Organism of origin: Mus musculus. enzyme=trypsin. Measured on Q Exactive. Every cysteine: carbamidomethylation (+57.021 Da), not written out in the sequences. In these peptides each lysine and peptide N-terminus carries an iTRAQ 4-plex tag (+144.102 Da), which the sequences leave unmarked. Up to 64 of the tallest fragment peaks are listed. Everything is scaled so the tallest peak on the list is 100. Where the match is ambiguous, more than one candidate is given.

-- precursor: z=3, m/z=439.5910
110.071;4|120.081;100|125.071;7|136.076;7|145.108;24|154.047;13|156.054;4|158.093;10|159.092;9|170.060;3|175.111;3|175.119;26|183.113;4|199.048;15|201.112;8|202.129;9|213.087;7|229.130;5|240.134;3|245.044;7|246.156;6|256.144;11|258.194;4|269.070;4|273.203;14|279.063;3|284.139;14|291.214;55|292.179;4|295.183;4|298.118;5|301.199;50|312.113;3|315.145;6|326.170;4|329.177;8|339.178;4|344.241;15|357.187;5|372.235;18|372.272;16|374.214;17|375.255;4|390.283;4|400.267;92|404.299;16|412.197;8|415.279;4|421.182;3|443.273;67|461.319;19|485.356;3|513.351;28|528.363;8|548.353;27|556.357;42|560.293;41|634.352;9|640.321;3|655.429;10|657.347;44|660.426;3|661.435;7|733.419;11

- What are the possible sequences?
  * GVVLFPWQAR (prob. 0.99)

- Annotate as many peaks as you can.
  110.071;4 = none|120.081;100 = imm. F|125.071;7 = none|136.076;7 = none|145.108;24 = tag ion|154.047;13 = none|156.054;4 = none|158.093;10 = y(1)-17|159.092;9 = imm. W|170.060;3 = none|175.111;3 = none|175.119;26 = y(1)|183.113;4 = none|199.048;15 = none|201.112;8 = none|202.129;9 = b(1)|213.087;7 = none|229.130;5 = y(2)-17|240.134;3 = none|245.044;7 = none|246.156;6 = y(2)|256.144;11 = int PW-28|258.194;4 = none|269.070;4 = none|273.203;14 = a(2)|279.063;3 = none|284.139;14 = int PW|291.214;55 = none|292.179;4 = none|295.183;4 = none|298.118;5 = none|301.199;50 = b(2)|312.113;3 = none|315.145;6 = int WQ|326.170;4 = none|329.177;8 = y(5)^2+|339.178;4 = none|344.241;15 = none|357.187;5 = y(3)-17|372.235;18 = none|372.272;16 = a(3)|374.214;17 = y(3)|375.255;4 = none|390.283;4 = none|400.267;92 = b(3)|404.299;16 = none|412.197;8 = int PWQ|415.279;4 = none|421.182;3 = none|443.273;67 = none|461.319;19 = none|485.356;3 = a(4)|513.351;28 = b(4)|528.363;8 = none|548.353;27 = none|556.357;42 = none|560.293;41 = y(4)|634.352;9 = none|640.321;3 = y(5)-17|655.429;10 = none|657.347;44 = y(5)|660.426;3 = b(5)|661.435;7 = none|733.419;11 = none

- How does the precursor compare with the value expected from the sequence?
  Error in ppm: -0.8 (calculated m/z 439.5914).